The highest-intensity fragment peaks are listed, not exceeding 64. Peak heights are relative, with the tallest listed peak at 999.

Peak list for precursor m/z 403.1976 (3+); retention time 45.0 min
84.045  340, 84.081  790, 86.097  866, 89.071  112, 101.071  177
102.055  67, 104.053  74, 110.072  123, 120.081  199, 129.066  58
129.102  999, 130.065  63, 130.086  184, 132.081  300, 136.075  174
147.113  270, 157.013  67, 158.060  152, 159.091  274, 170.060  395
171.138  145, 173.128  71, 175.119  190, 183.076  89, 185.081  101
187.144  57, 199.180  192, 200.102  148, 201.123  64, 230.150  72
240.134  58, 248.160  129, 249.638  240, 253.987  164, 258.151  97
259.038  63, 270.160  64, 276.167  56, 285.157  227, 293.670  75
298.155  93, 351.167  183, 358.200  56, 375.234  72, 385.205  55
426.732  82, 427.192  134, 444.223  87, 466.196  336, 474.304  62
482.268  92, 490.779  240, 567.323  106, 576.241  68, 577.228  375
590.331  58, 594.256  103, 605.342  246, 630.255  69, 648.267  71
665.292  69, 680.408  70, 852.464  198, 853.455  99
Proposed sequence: WKEVAQDCTK
Match probability: 99%
PTMs: none
Share of listed intensity explained: 44%
Bonds covered: 7 of 9
Measured neutral mass: 1206.571 Da
Order taken from the database: W1-E3
Labelled peaks: 129.102 y1-H2O; 84.081 imm(K-NH3); 577.228 y5-NH3; 84.045 imm(E-H2O); 466.196 y4; 159.091 imm(W); 147.113 y1; 130.086 y1-NH3; 351.167 y3; 101.071 imm(Q); 427.192 b3-NH3; 248.160 y2; 594.256 y5; 298.155 b2-NH3; 444.223 b3; 230.150 y2-H2O; 648.267 y6-NH3; 665.292 y6; 576.241 y5-H2O; 102.055 imm(E)

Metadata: The study's record names Homo sapiens and Mus musculus. The protein sample was treated with trypsin for digestion. Instrument used: Q Exactive.